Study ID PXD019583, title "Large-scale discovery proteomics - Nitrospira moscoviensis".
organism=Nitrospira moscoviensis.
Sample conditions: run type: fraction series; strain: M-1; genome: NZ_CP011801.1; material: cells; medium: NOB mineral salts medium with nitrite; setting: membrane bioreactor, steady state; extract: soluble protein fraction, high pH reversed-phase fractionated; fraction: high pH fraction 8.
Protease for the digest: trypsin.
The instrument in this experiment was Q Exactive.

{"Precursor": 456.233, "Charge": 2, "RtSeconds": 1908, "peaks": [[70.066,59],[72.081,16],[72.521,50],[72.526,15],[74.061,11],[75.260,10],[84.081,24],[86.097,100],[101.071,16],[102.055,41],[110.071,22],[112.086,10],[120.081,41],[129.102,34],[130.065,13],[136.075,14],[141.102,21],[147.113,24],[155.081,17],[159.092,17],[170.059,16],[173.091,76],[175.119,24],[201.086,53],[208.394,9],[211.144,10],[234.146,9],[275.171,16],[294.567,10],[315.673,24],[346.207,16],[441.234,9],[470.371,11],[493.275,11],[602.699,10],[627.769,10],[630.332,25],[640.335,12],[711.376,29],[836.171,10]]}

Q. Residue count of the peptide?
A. Number of residues: 9.

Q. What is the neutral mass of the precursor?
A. First m/z − 1.00728, then × 2: 910.451 Da.

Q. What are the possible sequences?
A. AEAFFAGAK
Estimated confidence: confident

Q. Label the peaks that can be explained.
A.
imm. K-NH3	84.081
imm. E	102.055
imm. F	120.081
y1-H2O	129.102
y1	147.113
a2	173.091
b2	201.086
y3	275.171
y4	346.207
y5	493.275
y6	640.335
y7	711.376

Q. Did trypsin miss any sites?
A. Count: 0.

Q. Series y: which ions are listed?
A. y1, y3, y4, y5, y6 and y7.

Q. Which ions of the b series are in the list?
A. b2.